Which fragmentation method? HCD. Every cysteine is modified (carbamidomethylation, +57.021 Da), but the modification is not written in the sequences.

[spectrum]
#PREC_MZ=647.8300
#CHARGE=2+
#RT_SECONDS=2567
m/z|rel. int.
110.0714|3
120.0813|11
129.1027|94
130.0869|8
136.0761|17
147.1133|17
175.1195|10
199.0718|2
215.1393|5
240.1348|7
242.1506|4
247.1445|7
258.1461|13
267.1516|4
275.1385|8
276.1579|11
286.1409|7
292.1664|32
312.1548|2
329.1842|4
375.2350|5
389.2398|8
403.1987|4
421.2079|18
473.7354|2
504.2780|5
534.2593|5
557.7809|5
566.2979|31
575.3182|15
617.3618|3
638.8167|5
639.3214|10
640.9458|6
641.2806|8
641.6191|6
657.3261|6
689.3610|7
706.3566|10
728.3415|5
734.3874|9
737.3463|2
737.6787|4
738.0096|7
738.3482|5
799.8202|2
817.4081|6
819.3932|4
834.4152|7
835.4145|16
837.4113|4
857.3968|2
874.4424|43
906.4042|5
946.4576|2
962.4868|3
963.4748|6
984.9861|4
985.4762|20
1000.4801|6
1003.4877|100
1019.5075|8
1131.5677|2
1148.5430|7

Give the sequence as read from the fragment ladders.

The uncharged mass of the precursor at m/z 647.8300 (2+) is 1293.645 Da.

y ladder, read from the C-terminal end, beginning with water plus a proton (19.018):
y1 147.1133: +128.0955 = K
y2 276.1579: +129.0446 = E
y3 389.2398: +113.0819 = L/I
y4 575.3182: +186.0784 = W
y5 689.3610: +114.0428 = N
y6 817.4081: +128.0471 = Q
y7 874.4424: +57.0343 = G
y8 1003.4877: +129.0453 = E
y9 1131.5677: +128.0800 = K
Gap from the last y ion to MH+: 163.09 = Y

For the b series, read from the N-terminus and start from a proton (1.007):
b2 292.1664: +291.1591 = tentatively K + Y, order unknown
b3 421.2079: +129.0415 = E
b 906.4042: +485.1963 = a gap, not read here
b 1019.5075: +113.1033 = L/I
b 1148.5430: +129.0355 = E
Interval from the last b ion to the full peptide (MH+ less H2O): 128.10 = K

The spectrum is assigned to YKEGQNWLEK, calculated mass 1293.635 Da. The ladders do not distinguish L from I.

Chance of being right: 0.99
Identified fragments:
147.1133 y1
276.1579 y2
389.2398 y3
575.3182 y4
689.3610 y5
817.4081 y6
874.4424 y7
1003.4877 y8
1131.5677 y9
566.2979 y9²⁺
292.1664 b2
421.2079 b3
906.4042 b7
1019.5075 b8
1148.5430 b9
129.1027 y1-H2O
130.0869 y1-NH3
258.1461 y2-H2O
985.4762 y8-H2O
557.7809 y9-NH3²⁺
275.1385 b2-NH3
403.1987 b3-H2O
638.8167 precursor-H2O²⁺
639.3214 precursor-NH3²⁺
136.0761 Imm-Y